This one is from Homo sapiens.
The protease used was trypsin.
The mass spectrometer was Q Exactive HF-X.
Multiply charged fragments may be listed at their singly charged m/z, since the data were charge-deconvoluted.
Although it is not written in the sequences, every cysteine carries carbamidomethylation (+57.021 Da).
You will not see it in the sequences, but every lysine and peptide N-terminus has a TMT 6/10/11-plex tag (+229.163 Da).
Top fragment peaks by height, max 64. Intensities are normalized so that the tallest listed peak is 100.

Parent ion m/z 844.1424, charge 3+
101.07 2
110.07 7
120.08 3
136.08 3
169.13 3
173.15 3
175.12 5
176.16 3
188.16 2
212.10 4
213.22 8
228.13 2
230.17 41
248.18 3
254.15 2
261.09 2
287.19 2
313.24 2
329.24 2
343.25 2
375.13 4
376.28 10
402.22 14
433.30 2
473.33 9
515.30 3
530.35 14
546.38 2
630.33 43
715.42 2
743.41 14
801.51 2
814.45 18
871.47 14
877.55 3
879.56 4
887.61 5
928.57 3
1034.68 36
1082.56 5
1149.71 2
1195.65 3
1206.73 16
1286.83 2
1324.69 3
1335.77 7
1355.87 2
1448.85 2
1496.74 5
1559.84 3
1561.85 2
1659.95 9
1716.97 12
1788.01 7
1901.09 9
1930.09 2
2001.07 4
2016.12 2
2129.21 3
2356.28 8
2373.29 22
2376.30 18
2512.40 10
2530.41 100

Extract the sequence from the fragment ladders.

Neutral precursor mass: 2529.405 Da, from m/z 844.1424 at charge 3+.

y ladder (C-terminus first), start = water + proton (19.018):
y1 376.28: +357.26 = K(+229.16)
y2 473.33: +97.05 = P
y3 530.35: +57.02 = G
y4 887.61: +357.26 = K(+229.16)
y5 1034.68: +147.07 = F
y6 1149.71: +115.03 = D
y7 1206.73: +57.02 = G
y8 1335.77: +129.04 = E
y9 1448.85: +113.08 = L/I
y11 1659.95: +211.10 = a gap that fits N + P (order open)
y12 1716.97: +57.02 = G
y13 1788.01: +71.04 = A
y14 1901.09: +113.08 = L/I
y15 2016.12: +115.03 = D
y16 2129.21: +113.09 = L/I
Taking the last y ion from MH+ leaves 401.20 = a gap that fits D + G, after taking off the terminal +229.16 (order open)

We read the b series from the N-terminus, starting from a proton (1.007):
b1 287.19: +286.18 = G with the terminal +229.16
b2 402.22: +115.03 = D
b3 515.30: +113.08 = L/I
b4 630.33: +115.03 = D
b5 743.41: +113.08 = L/I
b6 814.45: +71.04 = A
b7 871.47: +57.02 = G
b9 1082.56: +211.09 = a gap that fits N + P (order open)
b10 1195.65: +113.09 = L/I
b11 1324.69: +129.04 = E
b13 1496.74: +172.05 = a gap that fits D + G (order open)
b15 2001.07: +504.33 = a gap that fits F + K(+229.16) (order open)
Step from the last b ion to MH+ less water: 511.33 = residues left unassigned

These steps get as far as GDLDLAG[211.09 Da]LEGDFKGPK, leaving the gaps open. L = Leu or Ile.

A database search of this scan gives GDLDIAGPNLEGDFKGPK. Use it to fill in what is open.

211.09: PN, 211.096 by calculation
The peptide's calculated mass is 2529.405 Da.

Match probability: 0.99
Peak annotations: 376.28 = y(1)+; 473.33 = y(2)+; 530.35 = y(3)+; 887.61 = y(4)+; 1034.68 = y(5)+; 1149.71 = y(6)+; 1206.73 = y(7)+; 1335.77 = y(8)+; 1448.85 = y(9)+; 1659.95 = y(11)+; 1716.97 = y(12)+; 1788.01 = y(13)+; 1901.09 = y(14)+; 2016.12 = y(15)+; 2129.21 = y(16)+; 287.19 = b(1)+; 402.22 = b(2)+; 515.30 = b(3)+; 630.33 = b(4)+; 743.41 = b(5)+; 814.45 = b(6)+; 871.47 = b(7)+; 1082.56 = b(9)+; 1195.65 = b(10)+; 1324.69 = b(11)+; 1496.74 = b(13)+; 2001.07 = b(15)+; 715.42 = a(5)+; 2530.41 = prec+; 212.10 = int PN; 228.13 = int NL; 120.08 = immonium F; 230.17 = cleaved tag